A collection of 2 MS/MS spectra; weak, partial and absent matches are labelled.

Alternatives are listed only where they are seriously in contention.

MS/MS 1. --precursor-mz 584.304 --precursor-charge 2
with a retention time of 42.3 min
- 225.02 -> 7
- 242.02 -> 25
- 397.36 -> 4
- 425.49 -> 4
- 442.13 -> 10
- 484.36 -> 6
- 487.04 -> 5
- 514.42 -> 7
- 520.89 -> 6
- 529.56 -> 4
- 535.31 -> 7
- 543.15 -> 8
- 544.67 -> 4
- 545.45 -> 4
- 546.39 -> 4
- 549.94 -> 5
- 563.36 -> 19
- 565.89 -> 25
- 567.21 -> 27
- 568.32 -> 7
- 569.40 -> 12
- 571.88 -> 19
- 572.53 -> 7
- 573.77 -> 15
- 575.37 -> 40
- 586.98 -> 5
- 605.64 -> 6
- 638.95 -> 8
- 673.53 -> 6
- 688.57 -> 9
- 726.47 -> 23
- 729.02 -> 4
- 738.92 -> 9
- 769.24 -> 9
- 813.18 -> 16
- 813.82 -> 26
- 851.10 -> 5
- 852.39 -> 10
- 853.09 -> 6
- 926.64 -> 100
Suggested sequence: LQLSYTATDR
Conf.: more likely than not, 80%
Fragment ions:
| m/z | ion |
|---|---|
| 225.02 | b2-NH3 |
| 242.02 | b2 |
| 425.49 | b4-NH3 |
| 442.13 | b4 |
| 563.36 | y5 |
| 575.37 | precursor-H2O^2 |
| 688.57 | b6-H2O |
| 726.47 | y6 |
| 926.64 | y8 |

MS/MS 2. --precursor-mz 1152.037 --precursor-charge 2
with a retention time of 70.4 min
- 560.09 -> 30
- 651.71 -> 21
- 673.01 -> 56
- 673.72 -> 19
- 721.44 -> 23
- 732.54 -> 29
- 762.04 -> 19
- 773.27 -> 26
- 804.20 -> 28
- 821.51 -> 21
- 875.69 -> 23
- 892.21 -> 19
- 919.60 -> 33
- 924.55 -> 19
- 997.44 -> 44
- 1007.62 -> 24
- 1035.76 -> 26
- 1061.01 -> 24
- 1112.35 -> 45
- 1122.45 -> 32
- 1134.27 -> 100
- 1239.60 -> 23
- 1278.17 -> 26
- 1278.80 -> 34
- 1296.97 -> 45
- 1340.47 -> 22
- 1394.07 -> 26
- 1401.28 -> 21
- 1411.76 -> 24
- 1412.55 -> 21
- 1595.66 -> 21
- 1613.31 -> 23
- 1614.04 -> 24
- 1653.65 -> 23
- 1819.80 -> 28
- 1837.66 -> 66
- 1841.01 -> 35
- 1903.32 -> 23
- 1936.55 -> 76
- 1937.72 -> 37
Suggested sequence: AYIDNLMADGTC[+71.0371]QDAAIVGYK
Conf.: highly likely, 90%
Fragment ions:
| m/z | ion |
|---|---|
| 721.44 | y7 |
| 821.51 | b7 |
| 875.69 | b8-NH3 |
| 1007.62 | b9 |
| 1239.60 | y11 |
| 1296.97 | y12 |
| 1411.76 | y13 |
| 1614.04 | y15 |
| 1653.65 | b15 |
| 1819.80 | b17-H2O |
| 1837.66 | b17 |
| 1841.01 | y17 |

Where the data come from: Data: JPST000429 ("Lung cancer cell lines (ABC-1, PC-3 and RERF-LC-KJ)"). The analysed material came from Homo sapiens. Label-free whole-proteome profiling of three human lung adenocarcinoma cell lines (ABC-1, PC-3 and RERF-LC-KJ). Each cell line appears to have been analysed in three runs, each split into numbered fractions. Proteins were digested with trypsin. The peptide ions were fragmented by CID; the mass spectrometer was LTQ Orbitrap. The fragment scans are low resolution (about ±0.5 m/z).